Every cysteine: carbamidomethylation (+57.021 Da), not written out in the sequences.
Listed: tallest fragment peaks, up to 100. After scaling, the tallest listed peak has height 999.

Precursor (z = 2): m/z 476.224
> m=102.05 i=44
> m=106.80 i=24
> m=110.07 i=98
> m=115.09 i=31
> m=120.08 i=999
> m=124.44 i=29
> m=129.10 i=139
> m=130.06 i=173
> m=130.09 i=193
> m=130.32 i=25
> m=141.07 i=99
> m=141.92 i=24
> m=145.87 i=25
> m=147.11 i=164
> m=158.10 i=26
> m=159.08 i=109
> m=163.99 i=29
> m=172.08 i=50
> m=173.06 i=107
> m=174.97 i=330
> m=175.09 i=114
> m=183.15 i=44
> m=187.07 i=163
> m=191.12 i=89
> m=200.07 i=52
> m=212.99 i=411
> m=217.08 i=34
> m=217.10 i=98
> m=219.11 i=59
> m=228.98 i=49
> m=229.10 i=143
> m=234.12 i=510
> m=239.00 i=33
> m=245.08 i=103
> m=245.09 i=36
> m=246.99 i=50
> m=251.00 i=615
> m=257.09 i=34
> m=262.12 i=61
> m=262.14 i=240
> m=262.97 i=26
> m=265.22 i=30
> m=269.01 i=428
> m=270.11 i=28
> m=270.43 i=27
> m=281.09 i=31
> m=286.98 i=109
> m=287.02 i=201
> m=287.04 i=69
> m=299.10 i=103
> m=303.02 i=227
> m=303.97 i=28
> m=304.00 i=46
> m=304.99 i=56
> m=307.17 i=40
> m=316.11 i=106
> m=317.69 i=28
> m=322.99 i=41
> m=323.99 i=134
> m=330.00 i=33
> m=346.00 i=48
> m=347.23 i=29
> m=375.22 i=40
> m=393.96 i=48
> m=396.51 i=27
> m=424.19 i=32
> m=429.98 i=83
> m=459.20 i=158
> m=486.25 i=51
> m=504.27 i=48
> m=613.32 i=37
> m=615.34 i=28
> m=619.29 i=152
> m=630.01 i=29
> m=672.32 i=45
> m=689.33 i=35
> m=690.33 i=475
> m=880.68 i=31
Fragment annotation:
y1 +K 147.11
y2 +D 262.14
y3 +L 375.22
y4 +E 504.27
y5 +D 619.29
y6 +A 690.33
b2 +NF 262.12
y1-H2O 129.10
y1-NH3 130.09
y4-H2O 486.25
y6-H2O 672.32
b2-NH3 245.09
a2 234.12
internal ADE 316.11
imm. E 102.05
imm. F 120.08
ID: NFADELDK (prob. 0.99)
Modified residues: none; Molecular formula: C41H62N10O16; Theoretical neutral mass: 950.4345 Da; Backbone bonds with an ion: 6 of 7; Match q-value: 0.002

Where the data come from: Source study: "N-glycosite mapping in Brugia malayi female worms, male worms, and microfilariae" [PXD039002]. Derived from Brugia malayi. Experimental condition: material: whole worms; time: adult female; treatment: PNGase F deglycosylation in 18O water; extract: total tryptic peptides (no enrichment). The digest was prepared with trypsin. Acquisition: HCD on Q Exactive.